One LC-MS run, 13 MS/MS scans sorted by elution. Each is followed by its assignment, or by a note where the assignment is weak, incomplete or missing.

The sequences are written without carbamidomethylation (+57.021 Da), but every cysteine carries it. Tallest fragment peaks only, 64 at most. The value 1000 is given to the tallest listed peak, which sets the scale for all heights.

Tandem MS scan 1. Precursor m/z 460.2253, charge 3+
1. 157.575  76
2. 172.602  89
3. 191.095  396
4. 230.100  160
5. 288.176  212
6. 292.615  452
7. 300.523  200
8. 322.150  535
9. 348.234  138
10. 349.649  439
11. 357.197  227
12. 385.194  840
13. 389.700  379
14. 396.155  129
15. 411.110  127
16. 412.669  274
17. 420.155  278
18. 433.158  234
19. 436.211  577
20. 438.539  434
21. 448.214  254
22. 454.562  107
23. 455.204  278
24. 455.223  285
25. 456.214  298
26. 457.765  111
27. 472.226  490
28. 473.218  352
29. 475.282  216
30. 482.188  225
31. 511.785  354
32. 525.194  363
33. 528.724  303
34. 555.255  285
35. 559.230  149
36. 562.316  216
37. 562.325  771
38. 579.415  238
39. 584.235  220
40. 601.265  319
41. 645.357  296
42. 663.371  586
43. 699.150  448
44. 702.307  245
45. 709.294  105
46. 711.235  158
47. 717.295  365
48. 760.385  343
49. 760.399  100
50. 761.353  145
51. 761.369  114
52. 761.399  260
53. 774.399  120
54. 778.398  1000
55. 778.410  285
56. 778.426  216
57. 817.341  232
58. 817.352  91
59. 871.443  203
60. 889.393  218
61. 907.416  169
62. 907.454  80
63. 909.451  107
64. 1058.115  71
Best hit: RNNSEDTSQISK
Conf.: firm, 99%
Runners-up: none
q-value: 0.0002
Neutral mass: 1377.654 Da
Peaks accounted for: [(778.398, "y7"), (385.194, "b3"), (663.371, "y6"), (472.226, "b4"), (349.649, "b6-H2O^2+"), (389.700, "y7^2+"), (760.385, "y7-H2O"), (601.265, "b5"), (645.357, "y6-H2O"), (455.204, "b4-NH3"), (433.158, "internal SEDT"), (817.341, "b7"), (357.197, "a3"), (584.235, "b5-NH3"), (475.282, "y4"), (562.316, "y5"), (761.369, "y7-NH3"), (907.454, "y8")]

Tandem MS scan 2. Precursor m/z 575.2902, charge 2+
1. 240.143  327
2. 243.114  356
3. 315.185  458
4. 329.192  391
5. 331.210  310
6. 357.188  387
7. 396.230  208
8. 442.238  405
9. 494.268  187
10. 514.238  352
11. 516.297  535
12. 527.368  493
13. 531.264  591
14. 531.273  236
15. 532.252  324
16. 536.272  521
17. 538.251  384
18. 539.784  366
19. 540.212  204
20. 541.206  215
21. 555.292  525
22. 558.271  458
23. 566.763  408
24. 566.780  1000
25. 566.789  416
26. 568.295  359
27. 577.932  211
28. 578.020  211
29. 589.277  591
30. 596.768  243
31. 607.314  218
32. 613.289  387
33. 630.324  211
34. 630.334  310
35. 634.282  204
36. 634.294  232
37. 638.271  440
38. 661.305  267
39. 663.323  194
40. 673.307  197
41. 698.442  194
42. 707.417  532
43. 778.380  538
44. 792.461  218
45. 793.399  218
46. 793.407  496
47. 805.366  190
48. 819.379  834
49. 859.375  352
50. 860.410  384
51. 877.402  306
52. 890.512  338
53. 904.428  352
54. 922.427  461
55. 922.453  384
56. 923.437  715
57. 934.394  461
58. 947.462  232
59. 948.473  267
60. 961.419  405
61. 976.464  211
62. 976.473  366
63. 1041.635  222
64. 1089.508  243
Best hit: AREYNGQGVR
Conf.: firm, 99%
Runners-up: none
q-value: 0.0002
Neutral mass: 1148.566 Da
Peaks accounted for: [(566.780, "prec-NH3^2+"), (819.379, "b7"), (531.264, "y9-NH3^2+"), (516.297, "y5"), (922.427, "y8"), (442.238, "y4-NH3"), (329.192, "a3"), (357.188, "b3"), (859.375, "b8-NH3"), (904.428, "y8-H2O"), (331.210, "y3"), (630.334, "y6"), (634.294, "b5"), (793.399, "y7"), (673.307, "b6-H2O")]

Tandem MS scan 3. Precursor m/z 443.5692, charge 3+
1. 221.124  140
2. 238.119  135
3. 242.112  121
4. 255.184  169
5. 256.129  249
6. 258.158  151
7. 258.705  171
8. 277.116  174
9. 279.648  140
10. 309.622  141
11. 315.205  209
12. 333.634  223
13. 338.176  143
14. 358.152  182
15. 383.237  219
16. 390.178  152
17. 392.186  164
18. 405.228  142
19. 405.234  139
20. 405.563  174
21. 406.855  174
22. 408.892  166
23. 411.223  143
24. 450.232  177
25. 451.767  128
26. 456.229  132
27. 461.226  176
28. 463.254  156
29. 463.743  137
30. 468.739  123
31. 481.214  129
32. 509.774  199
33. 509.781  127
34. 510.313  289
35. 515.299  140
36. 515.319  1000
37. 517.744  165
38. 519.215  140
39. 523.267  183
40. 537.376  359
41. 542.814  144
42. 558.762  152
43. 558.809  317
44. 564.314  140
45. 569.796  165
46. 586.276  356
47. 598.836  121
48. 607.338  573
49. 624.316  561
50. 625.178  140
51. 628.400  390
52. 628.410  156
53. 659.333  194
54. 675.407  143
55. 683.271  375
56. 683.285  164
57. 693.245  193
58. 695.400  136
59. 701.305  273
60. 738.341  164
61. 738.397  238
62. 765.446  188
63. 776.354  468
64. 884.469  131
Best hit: DPVDHHLPASLK
Conf.: firm, 99%
Runners-up: none
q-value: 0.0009
Neutral mass: 1327.686 Da
Peaks accounted for: [(515.319, "y5"), (607.338, "y11^2+"), (628.400, "y6"), (586.276, "internal PVDHH"), (558.809, "y10^2+"), (701.305, "b6"), (256.129, "internal PAS"), (383.237, "y7^2+"), (405.563, "y11^3+ M+1"), (683.285, "b6-H2O"), (258.158, "y5^2+"), (405.228, "y11^3+"), (238.119, "internal PAS-H2O"), (456.229, "b8^2+"), (451.767, "y8^2+"), (598.836, "y11-NH3^2+")]

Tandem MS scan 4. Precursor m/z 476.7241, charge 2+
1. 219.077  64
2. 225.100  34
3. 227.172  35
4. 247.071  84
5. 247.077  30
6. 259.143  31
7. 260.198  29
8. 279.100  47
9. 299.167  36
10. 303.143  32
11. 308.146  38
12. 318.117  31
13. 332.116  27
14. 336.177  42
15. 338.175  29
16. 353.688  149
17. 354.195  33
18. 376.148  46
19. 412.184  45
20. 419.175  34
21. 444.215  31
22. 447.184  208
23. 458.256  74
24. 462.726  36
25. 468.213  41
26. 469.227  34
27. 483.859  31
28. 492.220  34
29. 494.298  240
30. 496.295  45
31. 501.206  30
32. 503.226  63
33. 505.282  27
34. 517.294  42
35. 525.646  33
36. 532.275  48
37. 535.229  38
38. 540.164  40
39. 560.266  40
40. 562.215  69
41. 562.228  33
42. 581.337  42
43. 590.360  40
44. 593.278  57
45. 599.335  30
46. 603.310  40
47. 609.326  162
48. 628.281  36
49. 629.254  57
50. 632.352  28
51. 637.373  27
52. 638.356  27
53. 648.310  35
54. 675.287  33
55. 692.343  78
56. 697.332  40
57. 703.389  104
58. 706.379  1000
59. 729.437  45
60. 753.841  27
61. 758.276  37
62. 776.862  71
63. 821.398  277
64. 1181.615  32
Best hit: MDPDYALK
Conf.: firm, 98%
Runners-up: none
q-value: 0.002
Neutral mass: 951.434 Da
Peaks accounted for: [(706.379, "y6"), (821.398, "y7"), (494.298, "y4"), (609.326, "y5"), (353.688, "y6^2+"), (219.077, "a2"), (279.100, "internal DY"), (376.148, "internal PDY"), (468.213, "prec-NH3^2+"), (247.077, "b2"), (260.198, "y2")]

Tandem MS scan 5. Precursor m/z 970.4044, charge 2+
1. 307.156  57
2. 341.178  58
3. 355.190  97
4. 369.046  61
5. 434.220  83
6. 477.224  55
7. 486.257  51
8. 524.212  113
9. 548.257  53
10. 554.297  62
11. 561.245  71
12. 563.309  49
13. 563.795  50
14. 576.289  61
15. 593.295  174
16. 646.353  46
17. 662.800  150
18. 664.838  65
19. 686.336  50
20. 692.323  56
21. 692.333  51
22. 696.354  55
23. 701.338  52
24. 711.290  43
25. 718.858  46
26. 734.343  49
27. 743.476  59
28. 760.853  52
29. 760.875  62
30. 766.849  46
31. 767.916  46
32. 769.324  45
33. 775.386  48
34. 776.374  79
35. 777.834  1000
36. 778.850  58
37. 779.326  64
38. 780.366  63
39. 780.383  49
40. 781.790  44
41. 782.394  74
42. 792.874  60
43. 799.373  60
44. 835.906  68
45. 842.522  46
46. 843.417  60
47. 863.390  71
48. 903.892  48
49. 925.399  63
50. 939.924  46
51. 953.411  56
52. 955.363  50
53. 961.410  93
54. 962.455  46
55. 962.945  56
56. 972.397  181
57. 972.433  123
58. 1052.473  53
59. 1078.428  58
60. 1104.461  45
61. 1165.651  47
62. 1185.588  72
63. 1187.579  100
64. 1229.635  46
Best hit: SPCGEGTTTWEHYQMR
Conf.: tentative, 60%
Runners-up: something unlisted (tentative, 40%)
Neutral mass: 1938.794 Da
Peaks accounted for: [(961.410, "prec-H2O^2+"), (434.220, "y3"), (863.390, "y6"), (734.343, "y5")]

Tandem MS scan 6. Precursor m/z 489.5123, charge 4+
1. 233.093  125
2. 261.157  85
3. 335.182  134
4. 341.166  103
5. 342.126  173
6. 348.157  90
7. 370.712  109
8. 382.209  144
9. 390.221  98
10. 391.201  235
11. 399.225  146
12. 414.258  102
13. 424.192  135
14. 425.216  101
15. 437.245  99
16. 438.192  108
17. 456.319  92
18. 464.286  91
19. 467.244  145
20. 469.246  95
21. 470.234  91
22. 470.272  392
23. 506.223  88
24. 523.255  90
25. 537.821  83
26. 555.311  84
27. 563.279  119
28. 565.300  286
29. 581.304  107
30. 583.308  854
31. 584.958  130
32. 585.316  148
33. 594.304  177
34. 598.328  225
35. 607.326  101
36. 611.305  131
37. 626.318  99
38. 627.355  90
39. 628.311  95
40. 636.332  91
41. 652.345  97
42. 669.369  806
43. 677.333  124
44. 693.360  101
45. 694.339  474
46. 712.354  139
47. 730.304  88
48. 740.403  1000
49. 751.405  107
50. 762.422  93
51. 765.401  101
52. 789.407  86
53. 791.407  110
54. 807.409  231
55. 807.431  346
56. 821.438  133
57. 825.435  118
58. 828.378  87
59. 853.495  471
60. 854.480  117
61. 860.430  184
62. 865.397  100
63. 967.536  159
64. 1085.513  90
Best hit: EIKPDEIYNLAAQSHVK
Conf.: firm, 99%
Runners-up: none
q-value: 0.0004
Neutral mass: 1954.020 Da
Peaks accounted for: [(740.403, "y7"), (583.308, "b5"), (669.369, "y6"), (694.339, "b6-H2O"), (853.495, "y8"), (470.272, "y4"), (807.431, "b7-H2O"), (565.300, "b5-H2O"), (391.201, "internal IYN"), (598.328, "y5"), (967.536, "y9"), (712.354, "b6"), (424.192, "internal AQSH"), (335.182, "y6^2+"), (825.435, "b7"), (370.712, "y7^2+"), (581.304, "y5-NH3"), (652.345, "y6-NH3"), (1085.513, "b9-NH3"), (555.311, "a5")]

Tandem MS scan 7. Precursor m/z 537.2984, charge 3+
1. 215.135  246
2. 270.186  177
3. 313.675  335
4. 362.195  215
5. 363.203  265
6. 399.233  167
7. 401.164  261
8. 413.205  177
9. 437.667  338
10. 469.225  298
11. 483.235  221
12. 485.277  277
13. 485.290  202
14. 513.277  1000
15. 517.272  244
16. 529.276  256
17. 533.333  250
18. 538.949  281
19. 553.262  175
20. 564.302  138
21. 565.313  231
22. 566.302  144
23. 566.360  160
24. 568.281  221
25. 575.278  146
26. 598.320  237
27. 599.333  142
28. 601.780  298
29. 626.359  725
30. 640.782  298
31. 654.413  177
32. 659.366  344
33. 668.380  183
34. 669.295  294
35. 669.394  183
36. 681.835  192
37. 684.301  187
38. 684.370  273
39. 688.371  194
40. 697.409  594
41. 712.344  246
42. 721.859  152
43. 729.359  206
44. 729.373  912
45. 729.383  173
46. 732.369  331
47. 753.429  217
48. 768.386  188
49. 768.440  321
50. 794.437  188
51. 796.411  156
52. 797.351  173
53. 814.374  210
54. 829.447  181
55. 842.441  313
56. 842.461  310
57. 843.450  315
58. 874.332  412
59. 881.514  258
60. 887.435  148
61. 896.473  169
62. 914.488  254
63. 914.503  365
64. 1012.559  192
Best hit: RIENIAAIMLNHSK
Conf.: firm, 99%
Runners-up: none
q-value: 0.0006
Neutral mass: 1608.873 Da
Peaks accounted for: [(513.277, "b4"), (729.373, "y6"), (626.359, "b5"), (697.409, "b6"), (768.440, "b7"), (842.461, "y7"), (881.514, "b8"), (712.344, "y6-NH3"), (598.320, "y5"), (1012.559, "b9"), (896.473, "y8-NH3"), (399.233, "b3")]

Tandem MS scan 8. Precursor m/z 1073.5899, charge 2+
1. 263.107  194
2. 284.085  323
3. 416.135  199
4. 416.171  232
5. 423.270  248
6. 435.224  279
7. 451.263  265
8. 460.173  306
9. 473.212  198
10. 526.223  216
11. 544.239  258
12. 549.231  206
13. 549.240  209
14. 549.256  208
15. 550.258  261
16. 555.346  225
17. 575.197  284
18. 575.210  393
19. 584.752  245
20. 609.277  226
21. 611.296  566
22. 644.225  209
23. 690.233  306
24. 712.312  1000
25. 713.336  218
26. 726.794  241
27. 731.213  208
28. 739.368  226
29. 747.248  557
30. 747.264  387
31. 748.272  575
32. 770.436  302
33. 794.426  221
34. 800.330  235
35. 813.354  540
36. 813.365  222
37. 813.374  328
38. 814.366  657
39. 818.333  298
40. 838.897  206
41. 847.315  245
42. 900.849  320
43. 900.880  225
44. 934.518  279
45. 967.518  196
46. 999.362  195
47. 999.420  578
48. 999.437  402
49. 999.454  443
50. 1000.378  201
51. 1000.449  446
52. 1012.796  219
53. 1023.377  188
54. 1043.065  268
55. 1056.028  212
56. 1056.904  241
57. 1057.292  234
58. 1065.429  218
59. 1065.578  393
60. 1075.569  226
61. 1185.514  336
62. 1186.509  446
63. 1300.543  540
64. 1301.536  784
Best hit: VLTHCPIITNINGASPITPK
Conf.: good, 90%
Runners-up: none
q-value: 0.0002
Neutral mass: 2145.165 Da
Peaks accounted for: [(611.296, "b5"), (770.436, "y8"), (934.518, "b8"), (451.263, "b4"), (423.270, "a4"), (555.346, "y5"), (967.518, "y18^2+")]

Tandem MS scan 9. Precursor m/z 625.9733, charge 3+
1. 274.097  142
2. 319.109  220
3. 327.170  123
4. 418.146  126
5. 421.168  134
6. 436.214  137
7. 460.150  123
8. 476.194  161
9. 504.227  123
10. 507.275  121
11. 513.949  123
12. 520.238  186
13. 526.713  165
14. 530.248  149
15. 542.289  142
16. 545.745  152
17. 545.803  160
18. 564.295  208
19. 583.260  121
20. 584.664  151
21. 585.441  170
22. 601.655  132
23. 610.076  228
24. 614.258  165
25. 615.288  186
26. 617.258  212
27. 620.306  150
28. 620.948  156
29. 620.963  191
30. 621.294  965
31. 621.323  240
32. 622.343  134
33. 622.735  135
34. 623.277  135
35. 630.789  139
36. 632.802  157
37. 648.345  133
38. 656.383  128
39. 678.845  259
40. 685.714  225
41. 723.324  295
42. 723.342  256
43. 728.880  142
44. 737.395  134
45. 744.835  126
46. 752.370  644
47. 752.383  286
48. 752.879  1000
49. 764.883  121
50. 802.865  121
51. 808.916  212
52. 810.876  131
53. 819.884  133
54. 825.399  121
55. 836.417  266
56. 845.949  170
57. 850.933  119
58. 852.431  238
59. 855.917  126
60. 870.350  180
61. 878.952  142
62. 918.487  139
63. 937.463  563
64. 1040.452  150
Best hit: GDSLFDTGATAHLIGEGSK
Conf.: good, 90%
Runners-up: none
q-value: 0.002
Neutral mass: 1874.898 Da
Peaks accounted for: [(752.879, "y15^2+ M+1"), (752.370, "y15^2+"), (678.845, "y14^2+"), (621.323, "y13^2+"), (852.431, "y17^2+"), (808.916, "y16^2+"), (617.258, "b6-H2O"), (520.238, "b5"), (620.306, "prec-NH3^3+"), (542.289, "y11^2+")]

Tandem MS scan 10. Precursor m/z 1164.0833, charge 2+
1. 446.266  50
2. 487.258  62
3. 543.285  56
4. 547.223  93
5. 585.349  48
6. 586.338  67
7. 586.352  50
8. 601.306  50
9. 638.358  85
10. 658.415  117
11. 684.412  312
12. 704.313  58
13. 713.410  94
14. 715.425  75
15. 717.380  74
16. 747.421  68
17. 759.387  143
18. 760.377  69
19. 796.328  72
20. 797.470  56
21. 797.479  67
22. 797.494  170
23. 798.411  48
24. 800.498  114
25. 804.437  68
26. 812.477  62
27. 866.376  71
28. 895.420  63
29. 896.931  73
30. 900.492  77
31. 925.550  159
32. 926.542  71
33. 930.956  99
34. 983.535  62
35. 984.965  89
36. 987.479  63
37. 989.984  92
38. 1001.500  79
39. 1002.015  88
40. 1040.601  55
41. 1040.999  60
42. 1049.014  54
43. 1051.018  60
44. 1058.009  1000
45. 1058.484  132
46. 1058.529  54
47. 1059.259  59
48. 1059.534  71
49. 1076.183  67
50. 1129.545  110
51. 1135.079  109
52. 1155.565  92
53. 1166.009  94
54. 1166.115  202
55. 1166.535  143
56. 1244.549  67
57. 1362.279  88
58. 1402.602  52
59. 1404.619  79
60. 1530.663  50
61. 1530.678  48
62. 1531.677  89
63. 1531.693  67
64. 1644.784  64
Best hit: VIPQFVIQGGCPNGTGTGGPGWK
Conf.: good, 90%
Runners-up: none
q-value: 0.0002
Neutral mass: 2326.152 Da
Peaks accounted for: [(1058.009, "y21^2+"), (684.412, "b6"), (797.494, "b7"), (925.550, "b8"), (759.387, "y8"), (1155.565, "prec-NH3^2+"), (1531.677, "y16 M+1"), (1531.693, "y16 M+1"), (487.258, "y4"), (1049.014, "y21-H2O^2+"), (1402.602, "y15"), (601.306, "y6"), (1530.678, "y16"), (585.349, "b5")]

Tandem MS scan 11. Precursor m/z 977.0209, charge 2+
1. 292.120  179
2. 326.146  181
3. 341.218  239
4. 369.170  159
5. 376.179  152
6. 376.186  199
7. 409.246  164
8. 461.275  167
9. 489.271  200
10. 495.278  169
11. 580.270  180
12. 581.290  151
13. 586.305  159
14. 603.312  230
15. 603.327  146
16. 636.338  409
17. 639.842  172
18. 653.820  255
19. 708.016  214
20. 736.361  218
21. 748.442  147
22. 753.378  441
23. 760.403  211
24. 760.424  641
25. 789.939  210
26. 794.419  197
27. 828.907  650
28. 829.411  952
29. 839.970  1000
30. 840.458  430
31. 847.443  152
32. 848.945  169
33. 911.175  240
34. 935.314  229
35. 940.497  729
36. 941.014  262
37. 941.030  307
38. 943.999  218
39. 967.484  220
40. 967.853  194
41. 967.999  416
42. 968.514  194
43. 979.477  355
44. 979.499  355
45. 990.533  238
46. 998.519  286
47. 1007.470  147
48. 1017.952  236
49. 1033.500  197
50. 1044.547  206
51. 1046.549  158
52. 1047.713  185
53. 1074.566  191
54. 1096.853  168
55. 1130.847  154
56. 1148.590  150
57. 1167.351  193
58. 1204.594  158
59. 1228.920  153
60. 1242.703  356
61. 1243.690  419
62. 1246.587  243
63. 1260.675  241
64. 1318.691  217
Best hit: LFDIFGTGITQPQSSITK
Conf.: good, 90%
Runners-up: none
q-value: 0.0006
Neutral mass: 1952.027 Da
Peaks accounted for: [(760.424, "y7"), (636.338, "b5"), (1260.675, "y12"), (489.271, "b4"), (376.186, "b3"), (794.419, "b7"), (968.514, "prec-NH3^2+"), (461.275, "a4")]

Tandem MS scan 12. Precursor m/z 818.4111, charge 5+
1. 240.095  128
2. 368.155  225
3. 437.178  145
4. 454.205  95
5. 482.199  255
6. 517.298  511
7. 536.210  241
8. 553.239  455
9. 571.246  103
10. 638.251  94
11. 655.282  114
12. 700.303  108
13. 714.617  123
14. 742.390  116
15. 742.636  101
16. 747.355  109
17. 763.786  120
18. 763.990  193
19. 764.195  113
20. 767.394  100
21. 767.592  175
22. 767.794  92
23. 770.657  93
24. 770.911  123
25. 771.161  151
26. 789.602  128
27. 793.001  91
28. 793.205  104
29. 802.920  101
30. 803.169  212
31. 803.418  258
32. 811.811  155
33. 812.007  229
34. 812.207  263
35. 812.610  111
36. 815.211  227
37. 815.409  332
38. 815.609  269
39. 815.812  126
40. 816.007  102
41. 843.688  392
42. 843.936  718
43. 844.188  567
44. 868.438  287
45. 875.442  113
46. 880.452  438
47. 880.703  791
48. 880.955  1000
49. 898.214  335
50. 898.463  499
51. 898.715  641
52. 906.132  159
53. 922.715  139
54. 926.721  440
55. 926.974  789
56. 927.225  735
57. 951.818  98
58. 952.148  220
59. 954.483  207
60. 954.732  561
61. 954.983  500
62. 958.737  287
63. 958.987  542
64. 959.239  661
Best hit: EQQNAFYEILHLPNLTEEQRNGFIQSLKDDPSVSK
Conf.: tentative, 60%
Runners-up: something unlisted (tentative, 40%)
Neutral mass: 4087.019 Da
Peaks accounted for: [(517.298, "y5"), (553.239, "b5-H2O"), (482.199, "b4-H2O"), (368.155, "b3-H2O"), (240.095, "b2-H2O"), (875.442, "y8"), (747.355, "y7"), (700.303, "b6-H2O"), (571.246, "b5")]

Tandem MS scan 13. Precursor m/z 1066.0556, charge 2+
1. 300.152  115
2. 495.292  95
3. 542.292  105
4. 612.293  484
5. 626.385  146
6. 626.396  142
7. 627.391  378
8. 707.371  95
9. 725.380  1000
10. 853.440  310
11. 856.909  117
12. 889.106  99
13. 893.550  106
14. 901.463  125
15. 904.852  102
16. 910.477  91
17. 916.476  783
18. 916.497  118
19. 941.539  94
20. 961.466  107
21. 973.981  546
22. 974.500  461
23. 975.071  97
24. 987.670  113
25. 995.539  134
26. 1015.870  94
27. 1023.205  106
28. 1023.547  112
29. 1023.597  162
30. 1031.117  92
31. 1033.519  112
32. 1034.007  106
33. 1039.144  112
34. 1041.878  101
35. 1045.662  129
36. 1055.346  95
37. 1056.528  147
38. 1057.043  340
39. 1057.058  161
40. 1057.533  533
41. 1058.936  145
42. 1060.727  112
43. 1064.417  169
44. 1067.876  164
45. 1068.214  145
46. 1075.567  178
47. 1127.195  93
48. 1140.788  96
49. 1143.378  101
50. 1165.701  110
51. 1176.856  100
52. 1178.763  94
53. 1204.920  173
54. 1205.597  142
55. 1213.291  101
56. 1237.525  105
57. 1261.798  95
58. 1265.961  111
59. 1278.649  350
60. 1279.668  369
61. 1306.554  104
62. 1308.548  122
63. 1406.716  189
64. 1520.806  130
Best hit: IADPSQIQGFLDQEESILK
Conf.: good, 90%
Runners-up: none
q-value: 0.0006
Neutral mass: 2130.097 Da
Peaks accounted for: [(725.380, "b7"), (916.476, "y16^2+"), (973.981, "y17^2+"), (1057.533, "b10"), (612.293, "b6"), (1278.649, "y11"), (1057.043, "prec-H2O^2+"), (853.440, "b8"), (1406.716, "y12"), (300.152, "b3"), (961.466, "y8"), (707.371, "b7-H2O"), (910.477, "b9")]

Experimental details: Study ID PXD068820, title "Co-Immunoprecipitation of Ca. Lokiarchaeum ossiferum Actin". The sample originates from Candidatus Lokiarchaeum ossiferum. Protease for the digest: trypsin. The instrument used was timsTOF HT.